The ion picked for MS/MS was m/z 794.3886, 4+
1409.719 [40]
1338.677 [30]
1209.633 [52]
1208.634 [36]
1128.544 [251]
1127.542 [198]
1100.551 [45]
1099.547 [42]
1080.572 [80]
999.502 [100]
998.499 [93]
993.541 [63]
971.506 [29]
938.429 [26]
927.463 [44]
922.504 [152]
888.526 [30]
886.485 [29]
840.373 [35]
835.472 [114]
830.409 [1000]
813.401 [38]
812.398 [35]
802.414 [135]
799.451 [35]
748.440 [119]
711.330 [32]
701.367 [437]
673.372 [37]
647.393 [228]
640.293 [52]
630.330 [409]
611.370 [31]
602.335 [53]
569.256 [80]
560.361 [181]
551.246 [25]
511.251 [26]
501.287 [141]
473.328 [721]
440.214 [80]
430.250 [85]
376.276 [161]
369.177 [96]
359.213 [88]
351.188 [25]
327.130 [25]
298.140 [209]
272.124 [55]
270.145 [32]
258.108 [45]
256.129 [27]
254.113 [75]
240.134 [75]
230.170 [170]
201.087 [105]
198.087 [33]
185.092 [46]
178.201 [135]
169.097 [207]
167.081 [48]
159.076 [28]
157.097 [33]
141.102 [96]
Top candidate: (tmt)-EAAEAEPAEPSSPAAEAEGASASSTSSPK(tmt) 0.99
PTMs: a TMT 6/10/11-plex tag on the N-terminus and a TMT 6/10/11-plex tag on K29
Formula: C126[13C]8H214N32[15N]2O54
Mass error: -0.0 ppm
Bond coverage: 19 of 28
Source protein: Myristoylated alanine-rich C-kinase substrate (Marcks, P26645)
Protein positions: 102-130
Protein's organism: Mus musculus
Explained peaks:
1409.719 [40] [unknown]
1338.677 [30] [unknown]
1209.633 [52] [y11 13C]
1208.634 [36] [y11]
1128.544 [251] [b9 13C]
1127.542 [198] [b9]
1100.551 [45] [a9 13C]
1099.547 [42] [a9]
1080.572 [80] [y9]
999.502 [100] [b8 13C]
998.499 [93] [b8]
993.541 [63] [y8]
971.506 [29] [unknown]
938.429 [26] [unknown]
927.463 [44] [b7]
922.504 [152] [y7]
888.526 [30] [unknown]
886.485 [29] [unknown]
840.373 [35] [unknown]
835.472 [114] [y6]
830.409 [1000] [b6]
813.401 [38] [unknown]
812.398 [35] [b6-18]
802.414 [135] [a6]
799.451 [35] [unknown]
748.440 [119] [y5]
711.330 [32] [unknown]
701.367 [437] [b5]
673.372 [37] [a5]
647.393 [228] [y4]
640.293 [52] [unknown]
630.330 [409] [b4]
611.370 [31] [unknown]
602.335 [53] [a4]
569.256 [80] [PAEPSS internal]
560.361 [181] [y3]
551.246 [25] [unknown]
511.251 [26] [PSSPAA internal]
501.287 [141] [b3]
473.328 [721] [y2]
440.214 [80] [PSSPA internal]
430.250 [85] [b2]
376.276 [161] [y1]
369.177 [96] [AEPA internal]
359.213 [88] [b1]
351.188 [25] [unknown]
327.130 [25] [unknown]
298.140 [209] [AEP internal]
272.124 [55] [AAE internal]
270.145 [32] [unknown]
258.108 [45] [AEG internal]
256.129 [27] [SPA internal]
254.113 [75] [AAE-18 internal]
240.134 [75] [PAA internal]
230.170 [170] [whole tag]
201.087 [105] [AE internal]
198.087 [33] [unknown]
185.092 [46] [PS internal]
178.201 [135] [unknown]
169.097 [207] [PA internal]
167.081 [48] [PS-18 internal]
159.076 [28] [AS internal]
157.097 [33] [PS-28 internal]
141.102 [96] [PA-28 internal]

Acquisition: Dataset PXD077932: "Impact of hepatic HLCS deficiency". The sample analysed here came from Mus musculus. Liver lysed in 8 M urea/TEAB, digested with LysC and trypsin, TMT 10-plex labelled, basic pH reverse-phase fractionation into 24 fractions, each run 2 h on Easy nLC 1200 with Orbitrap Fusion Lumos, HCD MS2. Sample details: run type: fraction series; material: liver; genotype: Hlcs floxed; time: 24 h fasted; tmt mix: eGFP-injected control and iCre-injected Hlcs liver knockout; fraction: 1. Protease: trypsin. Instrument = Orbitrap Fusion Lumos; fragmentation = HCD.